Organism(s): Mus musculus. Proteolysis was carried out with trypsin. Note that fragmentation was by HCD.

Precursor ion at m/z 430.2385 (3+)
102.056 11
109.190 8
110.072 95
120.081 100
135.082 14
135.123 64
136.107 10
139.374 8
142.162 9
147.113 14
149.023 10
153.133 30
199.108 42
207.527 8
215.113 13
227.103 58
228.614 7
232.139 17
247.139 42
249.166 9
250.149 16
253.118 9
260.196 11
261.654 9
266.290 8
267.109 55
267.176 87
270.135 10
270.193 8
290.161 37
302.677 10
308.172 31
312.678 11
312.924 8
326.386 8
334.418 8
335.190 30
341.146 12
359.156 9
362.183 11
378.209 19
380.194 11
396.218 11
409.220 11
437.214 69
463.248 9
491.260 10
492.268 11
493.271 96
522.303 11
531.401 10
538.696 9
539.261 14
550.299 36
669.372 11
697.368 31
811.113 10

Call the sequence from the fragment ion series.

Converting the precursor at m/z 430.2385 (3+) to neutral mass gives 1287.694 Da.

Start at 19.018 (water plus a proton) and follow the y series from the C-terminus:
y1 153.133: +134.115 = K(+6.02)
y2 267.176: +114.043 = N
y3 396.218: +129.042 = E
y4 493.271: +97.053 = P
Subtract the last y ion from the whole peptide (MH+): 795.43 = residues left unassigned

Series: b; read from: N-terminus; start: a proton (1.007):
b? 308.172: +307.165 = residues left unassigned
b? 437.214: +129.042 = E
b? 550.299: +113.085 = L/I
b? 697.368: +147.069 = F

From b 697.368, y 493.271 and the neutral mass: 99.07 = V

These steps get as far as <307.165>ELFVPENK(+6), leaving the gaps open. L is written for L/I.

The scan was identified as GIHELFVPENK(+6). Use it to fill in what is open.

- GIH: calculated 307.164, observed 307.165
Calculated mass 1287.692 Da; observed 1287.694 Da.

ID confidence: confident
Explained peaks: {"102.06": "imm E", "110.07": "imm H", "120.08": "imm F", "135.12": "y1-H2O", "136.11": "y1-NH3", "153.13": "y1", "199.11": "PE-CO internal", "227.10": "PE internal", "247.14": "y4²⁺", "249.17": "y2-H2O", "250.15": "y2-NH3", "267.11": "HE internal", "267.18": "y2", "290.16": "b3-H2O", "308.17": "b3", "341.15": "PEN internal", "362.18": "IHE-H2O internal", "378.21": "y3-H2O", "380.19": "IHE internal", "396.22": "y3", "409.22": "a4", "437.21": "b4", "493.27": "y4", "522.30": "a5", "550.30": "b5", "669.37": "a6", "697.37": "b6"}